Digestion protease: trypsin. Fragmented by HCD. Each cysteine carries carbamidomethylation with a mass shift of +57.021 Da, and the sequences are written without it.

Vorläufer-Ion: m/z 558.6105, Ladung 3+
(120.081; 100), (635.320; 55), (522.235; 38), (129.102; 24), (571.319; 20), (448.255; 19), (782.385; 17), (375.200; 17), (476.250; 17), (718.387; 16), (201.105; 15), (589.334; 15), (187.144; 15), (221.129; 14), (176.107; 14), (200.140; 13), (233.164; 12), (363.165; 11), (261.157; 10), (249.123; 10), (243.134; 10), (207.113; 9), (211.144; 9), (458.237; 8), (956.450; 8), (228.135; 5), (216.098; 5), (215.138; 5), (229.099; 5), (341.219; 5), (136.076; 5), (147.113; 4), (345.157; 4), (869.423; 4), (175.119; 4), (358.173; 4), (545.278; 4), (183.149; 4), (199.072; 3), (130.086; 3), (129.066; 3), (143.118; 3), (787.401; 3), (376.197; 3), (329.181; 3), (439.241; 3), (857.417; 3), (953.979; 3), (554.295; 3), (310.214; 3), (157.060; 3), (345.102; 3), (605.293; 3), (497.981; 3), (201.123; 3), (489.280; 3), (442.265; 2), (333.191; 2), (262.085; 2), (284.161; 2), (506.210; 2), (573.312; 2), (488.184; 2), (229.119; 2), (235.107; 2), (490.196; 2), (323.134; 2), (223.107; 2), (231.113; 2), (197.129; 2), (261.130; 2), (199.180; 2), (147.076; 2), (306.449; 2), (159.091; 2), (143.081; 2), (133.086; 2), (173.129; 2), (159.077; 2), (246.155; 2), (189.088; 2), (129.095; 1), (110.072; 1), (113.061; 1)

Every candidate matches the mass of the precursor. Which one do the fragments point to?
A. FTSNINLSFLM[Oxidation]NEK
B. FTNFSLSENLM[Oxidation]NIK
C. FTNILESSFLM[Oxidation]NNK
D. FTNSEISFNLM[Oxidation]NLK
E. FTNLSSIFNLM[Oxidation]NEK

FTNILESSFLM[Oxidation]NNK, choice C. Matching b and y ions: 2 for A, 3 for B, 12 for C, 3 for D and 4 for E.

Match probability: 0.99
Labelled peaks:
| m/z | ion |
|---|---|
| 120.08 | imm F |
| 129.10 | y1-H2O |
| 130.09 | y1-NH3 |
| 147.11 | y1 |
| 200.14 | internal NI-CO |
| 207.11 | internal SF-CO |
| 215.14 | internal LE-CO |
| 216.10 | internal TN |
| 221.13 | a2 |
| 228.14 | internal NI |
| 231.11 | b2-H2O |
| 235.11 | internal SF |
| 243.13 | internal LE |
| 249.12 | b2 |
| 261.16 | y2 |
| 262.09 | internal M[Oxidation]N |
| 329.18 | internal TNI |
| 341.22 | internal NIL |
| 345.16 | b3-H2O |
| 358.17 | y3-NH3 |
| 363.17 | b3 |
| 375.20 | y3 |
| 442.27 | internal TNIL |
| 448.26 | a4 |
| 458.24 | b4-H2O |
| 476.25 | b4 |
| 522.24 | y4 |
| 571.32 | b5-H2O |
| 589.33 | b5 |
| 635.32 | y5 |
| 718.39 | y6-CH4SO |
| 782.39 | y6 |
| 787.40 | b7-H2O |
| 869.42 | y7 |
| 956.45 | y8 |